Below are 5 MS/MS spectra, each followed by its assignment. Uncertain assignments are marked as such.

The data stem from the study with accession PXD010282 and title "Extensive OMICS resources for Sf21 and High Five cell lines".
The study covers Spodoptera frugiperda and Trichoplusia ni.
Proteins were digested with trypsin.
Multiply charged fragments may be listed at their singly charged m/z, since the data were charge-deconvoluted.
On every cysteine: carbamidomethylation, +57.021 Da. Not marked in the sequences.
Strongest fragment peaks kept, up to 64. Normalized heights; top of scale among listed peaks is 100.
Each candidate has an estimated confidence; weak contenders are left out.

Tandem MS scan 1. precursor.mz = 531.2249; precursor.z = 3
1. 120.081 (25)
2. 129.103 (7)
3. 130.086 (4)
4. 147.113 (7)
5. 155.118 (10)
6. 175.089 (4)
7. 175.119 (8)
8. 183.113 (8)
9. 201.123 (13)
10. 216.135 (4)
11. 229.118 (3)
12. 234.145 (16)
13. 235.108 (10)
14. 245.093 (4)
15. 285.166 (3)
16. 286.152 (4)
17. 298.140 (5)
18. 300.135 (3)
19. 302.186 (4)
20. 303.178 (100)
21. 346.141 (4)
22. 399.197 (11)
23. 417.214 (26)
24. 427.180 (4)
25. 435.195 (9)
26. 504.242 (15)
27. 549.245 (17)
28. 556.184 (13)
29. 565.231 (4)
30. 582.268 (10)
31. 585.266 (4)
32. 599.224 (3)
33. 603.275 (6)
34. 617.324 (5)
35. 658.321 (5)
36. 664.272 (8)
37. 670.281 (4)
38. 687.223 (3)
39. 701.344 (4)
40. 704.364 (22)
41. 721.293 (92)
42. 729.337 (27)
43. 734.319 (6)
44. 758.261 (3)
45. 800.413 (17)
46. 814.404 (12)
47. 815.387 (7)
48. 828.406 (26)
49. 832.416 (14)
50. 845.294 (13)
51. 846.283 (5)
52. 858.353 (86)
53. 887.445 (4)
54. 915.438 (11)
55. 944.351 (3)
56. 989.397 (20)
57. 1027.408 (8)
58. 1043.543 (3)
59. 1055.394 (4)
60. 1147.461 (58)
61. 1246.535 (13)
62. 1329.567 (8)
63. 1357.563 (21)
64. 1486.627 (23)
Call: D(-h2o)FTVSAMHGDMDQR [50%]; DFT(-h2o)VSAMHGDMDQR [35%]; DFTVS(-h2o)AMHGDMDQR [5%]
Peaks accounted for (first sequence): [(175.119, "y1"), (303.178, "y2"), (549.245, "y4"), (664.272, "y5"), (721.293, "y6"), (858.353, "y7"), (989.397, "y8"), (1147.461, "y10"), (1246.535, "y11"), (245.093, "b2"), (346.141, "b3"), (603.275, "b6"), (734.319, "b7"), (285.166, "y2-H2O"), (286.152, "y2-NH3"), (565.231, "y10-H2O++"), (1329.567, "y12-H2O"), (585.266, "b6-H2O"), (183.113, "TV-H2O internal"), (201.123, "TV internal"), (427.180, "SAMH internal"), (120.081, "Imm-F")]

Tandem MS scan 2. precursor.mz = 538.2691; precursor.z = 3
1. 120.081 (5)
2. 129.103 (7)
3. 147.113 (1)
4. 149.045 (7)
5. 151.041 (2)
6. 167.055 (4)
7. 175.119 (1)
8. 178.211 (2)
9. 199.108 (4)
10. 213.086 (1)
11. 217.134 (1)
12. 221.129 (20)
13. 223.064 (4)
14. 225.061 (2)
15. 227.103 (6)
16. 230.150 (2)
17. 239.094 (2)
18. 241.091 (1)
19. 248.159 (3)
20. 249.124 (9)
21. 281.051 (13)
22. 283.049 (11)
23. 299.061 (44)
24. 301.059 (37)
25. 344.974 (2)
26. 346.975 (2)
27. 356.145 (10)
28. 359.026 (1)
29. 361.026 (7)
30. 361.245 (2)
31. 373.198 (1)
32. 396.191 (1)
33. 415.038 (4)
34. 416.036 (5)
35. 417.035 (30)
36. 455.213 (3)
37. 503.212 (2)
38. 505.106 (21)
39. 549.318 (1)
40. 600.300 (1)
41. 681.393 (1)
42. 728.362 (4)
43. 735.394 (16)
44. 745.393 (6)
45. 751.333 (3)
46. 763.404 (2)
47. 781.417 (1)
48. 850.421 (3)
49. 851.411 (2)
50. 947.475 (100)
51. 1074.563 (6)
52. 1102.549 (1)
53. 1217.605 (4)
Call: TFFPEEVS(-h2o)SM(ox)VLTK [20%]; TFFPEEVSS(-h2o)M(ox)VLTK [20%]
Peaks accounted for (first sequence): [(147.113, "y1"), (248.159, "y2"), (361.245, "y3"), (763.404, "y7"), (1217.605, "y11"), (249.124, "b2"), (396.191, "b3"), (751.333, "b6"), (129.103, "y1-H2O"), (230.150, "y2-H2O"), (745.393, "y7-H2O"), (373.198, "y7-H2O++"), (1102.549, "y10-H2O"), (600.300, "y11-H2O++"), (221.129, "a2"), (120.081, "Imm-F")]

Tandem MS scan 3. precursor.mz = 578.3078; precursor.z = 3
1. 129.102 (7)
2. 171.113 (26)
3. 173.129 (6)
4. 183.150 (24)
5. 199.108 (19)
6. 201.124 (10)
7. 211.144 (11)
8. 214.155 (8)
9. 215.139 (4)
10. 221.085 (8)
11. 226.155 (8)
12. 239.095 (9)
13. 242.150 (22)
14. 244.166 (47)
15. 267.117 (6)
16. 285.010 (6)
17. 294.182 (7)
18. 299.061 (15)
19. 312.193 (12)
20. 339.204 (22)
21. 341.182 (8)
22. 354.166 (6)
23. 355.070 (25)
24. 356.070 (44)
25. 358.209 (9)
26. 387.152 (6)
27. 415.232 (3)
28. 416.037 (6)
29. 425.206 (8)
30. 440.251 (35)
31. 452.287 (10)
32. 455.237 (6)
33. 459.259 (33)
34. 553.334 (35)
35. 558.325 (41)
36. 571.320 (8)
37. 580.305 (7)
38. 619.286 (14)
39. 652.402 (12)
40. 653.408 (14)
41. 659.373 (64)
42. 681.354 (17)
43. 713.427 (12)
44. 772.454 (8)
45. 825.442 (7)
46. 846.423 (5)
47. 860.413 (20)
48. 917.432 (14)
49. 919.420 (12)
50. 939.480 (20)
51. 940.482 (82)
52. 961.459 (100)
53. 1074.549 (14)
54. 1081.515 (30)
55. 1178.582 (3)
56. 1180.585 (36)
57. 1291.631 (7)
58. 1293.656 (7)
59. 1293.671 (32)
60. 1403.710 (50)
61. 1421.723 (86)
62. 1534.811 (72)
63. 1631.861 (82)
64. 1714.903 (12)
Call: TPIQIVGDDLTVTNPK and a sodium ion in place of a proton (+21.982 Da), position not fixed by the fragments [90%]
Peaks accounted for: [(244.166, "y2"), (358.209, "y3"), (459.259, "y4"), (558.325, "y5"), (659.373, "y6"), (772.454, "y7"), (1081.515, "y10"), (1180.585, "y11"), (1293.671, "y12"), (1421.723, "y13"), (1534.811, "y14"), (1631.861, "y15"), (199.108, "b2"), (312.193, "b3"), (440.251, "b4"), (553.334, "b5"), (652.402, "b6"), (961.459, "b9"), (1074.549, "b10"), (129.102, "y1-H2O"), (226.155, "y2-H2O"), (341.182, "y3-NH3"), (1403.710, "y13-H2O"), (294.182, "b3-H2O"), (171.113, "a2"), (173.129, "TV-CO internal"), (183.150, "PI-CO internal"), (201.124, "TV internal"), (211.144, "PI internal"), (214.155, "IQ-CO internal"), (215.139, "LT internal"), (242.150, "IQ internal"), (339.204, "PIQ internal"), (452.287, "PIQI internal")]

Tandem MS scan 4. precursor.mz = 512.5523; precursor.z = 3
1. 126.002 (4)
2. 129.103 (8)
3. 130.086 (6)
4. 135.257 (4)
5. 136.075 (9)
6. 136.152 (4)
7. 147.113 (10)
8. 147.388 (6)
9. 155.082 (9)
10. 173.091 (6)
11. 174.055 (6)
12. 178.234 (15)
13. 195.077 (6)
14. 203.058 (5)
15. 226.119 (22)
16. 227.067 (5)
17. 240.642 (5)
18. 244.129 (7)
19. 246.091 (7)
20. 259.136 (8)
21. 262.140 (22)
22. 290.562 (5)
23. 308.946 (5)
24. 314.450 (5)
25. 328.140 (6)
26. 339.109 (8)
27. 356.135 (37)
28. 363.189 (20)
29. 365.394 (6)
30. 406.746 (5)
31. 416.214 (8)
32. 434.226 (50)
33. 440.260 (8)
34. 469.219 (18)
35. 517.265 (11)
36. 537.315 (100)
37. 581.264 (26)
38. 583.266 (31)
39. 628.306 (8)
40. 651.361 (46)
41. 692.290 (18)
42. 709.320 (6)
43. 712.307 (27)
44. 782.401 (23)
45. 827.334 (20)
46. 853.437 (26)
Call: W(diox)HLNEDQM(ox)ATDK [85%]
Peaks accounted for: [(147.113, "y1"), (262.140, "y2"), (363.189, "y3"), (434.226, "y4"), (581.264, "y5"), (709.320, "y6"), (356.135, "b2"), (469.219, "b3"), (583.266, "b4"), (712.307, "b5"), (827.334, "b6"), (129.103, "y1-H2O"), (130.086, "y1-NH3"), (244.129, "y2-H2O"), (173.091, "y3-H2O++"), (416.214, "y4-H2O"), (517.265, "y5-CH4SO"), (692.290, "y6-NH3"), (328.140, "a2")]

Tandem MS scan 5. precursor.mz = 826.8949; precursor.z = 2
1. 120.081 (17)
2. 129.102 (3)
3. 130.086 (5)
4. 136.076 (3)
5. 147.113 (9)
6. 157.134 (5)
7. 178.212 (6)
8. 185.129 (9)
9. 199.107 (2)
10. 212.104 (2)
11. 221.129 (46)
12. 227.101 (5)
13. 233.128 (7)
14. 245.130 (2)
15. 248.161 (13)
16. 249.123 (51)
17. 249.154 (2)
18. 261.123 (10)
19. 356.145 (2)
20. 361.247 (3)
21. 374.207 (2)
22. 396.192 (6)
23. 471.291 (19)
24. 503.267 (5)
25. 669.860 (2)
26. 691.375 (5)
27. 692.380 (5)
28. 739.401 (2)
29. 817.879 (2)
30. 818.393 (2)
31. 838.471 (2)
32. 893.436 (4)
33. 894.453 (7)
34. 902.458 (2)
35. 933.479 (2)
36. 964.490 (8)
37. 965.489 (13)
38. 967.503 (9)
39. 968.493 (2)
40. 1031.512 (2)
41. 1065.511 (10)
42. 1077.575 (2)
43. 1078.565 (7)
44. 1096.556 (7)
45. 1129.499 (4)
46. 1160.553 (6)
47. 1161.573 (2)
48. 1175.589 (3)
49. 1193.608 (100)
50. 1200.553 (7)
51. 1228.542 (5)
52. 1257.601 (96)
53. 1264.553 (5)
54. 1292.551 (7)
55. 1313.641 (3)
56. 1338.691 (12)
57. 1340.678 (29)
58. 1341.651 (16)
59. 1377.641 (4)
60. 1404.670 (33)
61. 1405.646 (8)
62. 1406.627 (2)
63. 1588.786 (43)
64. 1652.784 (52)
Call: TFFPEEVSSM(ox)VLTK with a sodium ion in place of a proton (+21.982 Da) (unlocalised) [90%]
Peaks accounted for: [(147.113, "y1"), (248.161, "y2"), (361.247, "y3"), (1031.512, "y9"), (1160.553, "y10"), (1257.601, "y11"), (1404.670, "y12"), (249.123, "b2"), (396.192, "b3"), (1292.551, "b11"), (1405.646, "b12"), (129.102, "y1-H2O"), (130.086, "y1-NH3"), (1096.556, "y10-CH4SO"), (1193.608, "y11-CH4SO"), (1340.678, "y12-CH4SO"), (221.129, "a2"), (1264.553, "a11"), (1377.641, "a12"), (818.393, "p-NH3++"), (1652.784, "p"), (120.081, "Imm-F")]